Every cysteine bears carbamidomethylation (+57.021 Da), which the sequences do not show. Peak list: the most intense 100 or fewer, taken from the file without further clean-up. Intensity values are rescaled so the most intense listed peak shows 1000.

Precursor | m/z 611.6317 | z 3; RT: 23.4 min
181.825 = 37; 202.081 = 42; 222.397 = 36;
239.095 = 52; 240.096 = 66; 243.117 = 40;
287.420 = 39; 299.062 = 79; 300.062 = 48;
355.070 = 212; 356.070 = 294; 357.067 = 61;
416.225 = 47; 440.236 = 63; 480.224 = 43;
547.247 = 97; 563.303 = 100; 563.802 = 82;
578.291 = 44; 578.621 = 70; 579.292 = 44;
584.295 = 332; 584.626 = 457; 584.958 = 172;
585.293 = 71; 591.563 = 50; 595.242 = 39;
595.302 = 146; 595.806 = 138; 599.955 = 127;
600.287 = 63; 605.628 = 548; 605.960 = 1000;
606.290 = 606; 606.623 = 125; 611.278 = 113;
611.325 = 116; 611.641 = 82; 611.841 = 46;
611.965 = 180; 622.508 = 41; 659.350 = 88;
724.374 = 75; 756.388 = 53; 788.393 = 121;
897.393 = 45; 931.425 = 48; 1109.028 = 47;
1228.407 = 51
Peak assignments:
480.22,y4
579.29,y5
595.30,y10^2
659.35,y11^2
788.39,y13^2
416.23,y4-64
563.30,y10-64^2
240.10,b2-18
605.63,precursor-18^3
605.96,precursor-17^3
563.80,y10-64^2 13C
595.81,y10^2 13C
606.29,precursor-17^3 13C
606.62,precursor-17^3 13C2
Candidates:
1) QEEEKPRDIEVTM(+15.99)GR (confidence 90%)
Modifications: oxidation on M13; Chemical formula: C74H125N23O29S; Explained intensity: 48%; Bond coverage: 5 of 14; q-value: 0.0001; Measured neutral mass: 1831.873 Da; Residues whose order the peaks leave open: Q1-E2, P6-E10, T12-R15

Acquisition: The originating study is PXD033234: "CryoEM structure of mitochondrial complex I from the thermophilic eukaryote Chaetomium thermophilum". The biological material was derived from Thermochaetoides thermophila. Sample conditions: material: purified mitochondrial complex I. Proteins were cut into peptides with trypsin. Instrument used: Orbitrap Fusion Lumos. Fragmentation used: HCD.